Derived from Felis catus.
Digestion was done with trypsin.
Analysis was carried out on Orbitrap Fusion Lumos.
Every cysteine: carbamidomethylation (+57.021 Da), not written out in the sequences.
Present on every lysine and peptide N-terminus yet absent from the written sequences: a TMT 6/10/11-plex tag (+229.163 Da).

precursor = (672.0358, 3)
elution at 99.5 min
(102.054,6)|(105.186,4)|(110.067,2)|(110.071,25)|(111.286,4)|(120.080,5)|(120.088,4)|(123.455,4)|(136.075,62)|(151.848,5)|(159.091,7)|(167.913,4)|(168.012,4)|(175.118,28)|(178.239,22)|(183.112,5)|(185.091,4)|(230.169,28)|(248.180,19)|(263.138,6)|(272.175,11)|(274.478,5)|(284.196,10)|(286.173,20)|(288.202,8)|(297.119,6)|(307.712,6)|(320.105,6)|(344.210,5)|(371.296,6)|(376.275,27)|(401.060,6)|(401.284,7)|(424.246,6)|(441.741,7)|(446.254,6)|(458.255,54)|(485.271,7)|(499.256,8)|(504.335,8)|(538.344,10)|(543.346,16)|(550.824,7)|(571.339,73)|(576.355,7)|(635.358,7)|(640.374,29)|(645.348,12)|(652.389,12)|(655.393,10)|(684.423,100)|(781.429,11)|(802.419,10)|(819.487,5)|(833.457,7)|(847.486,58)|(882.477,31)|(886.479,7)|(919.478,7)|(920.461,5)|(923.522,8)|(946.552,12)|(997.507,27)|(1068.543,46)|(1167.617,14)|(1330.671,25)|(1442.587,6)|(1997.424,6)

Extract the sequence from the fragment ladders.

At charge 3+, a precursor m/z of 672.0358 gives a neutral mass of 2013.086 Da.

y ions, from the C-terminus, starting at water plus a proton (19.018):
y1 175.118: +156.100 = R
y2 288.202: +113.084 = L/I
y3 401.284: +113.082 = L/I
y4 538.344: +137.060 = H
y5 652.389: +114.045 = N
y6 781.429: +129.040 = E
y7 882.477: +101.048 = T
y8 997.507: +115.030 = D
y9 1068.543: +71.036 = A
y10 1167.617: +99.074 = V
y11 1330.671: +163.054 = Y
Taking the last y ion from MH+ leaves 683.42 = residues left unassigned

b series (read from the N-terminus; start 1.007, a proton):
b1 344.210: +343.203 = N with the terminal +229.16
b2 458.255: +114.045 = N
b3 571.339: +113.084 = L/I
b4 684.423: +113.084 = L/I
b5 847.486: +163.063 = Y
b6 946.552: +99.066 = V

With a calculated mass of 2013.085 Da, NNIIYVADTENHLIR is the matched peptide. The masses do not tell L from I, so that choice is not read from the ladders.

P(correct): 0.99
Annotation:
| m/z | ion |
|---|---|
| 684.423 | b4+ |
| 571.339 | b3+ |
| 136.075 | imm(Y) |
| 847.486 | b5+ |
| 458.255 | b2+ |
| 1068.543 | y9+ |
| 882.477 | y7+ |
| 175.118 | y1+ |
| 230.169 | whole tag |
| 997.507 | y8+ |
| 1330.671 | y11+ |
| 110.071 | imm(H) |
| 543.346 | a3+ |
| 1167.617 | y10+ |
| 652.389 | y5+ |
| 946.552 | b6+ |
| 781.429 | y6+ |
| 538.344 | y4+ |
| 499.256 | y8++ |
| 288.202 | y2+ |
| 401.284 | y3+ |
| 635.358 | y5-NH3+ |
| 441.741 | y7++ |
| 263.138 | int(YV) |
| 102.054 | imm(E) |
| 819.487 | a5+ |
| 344.210 | b1+ |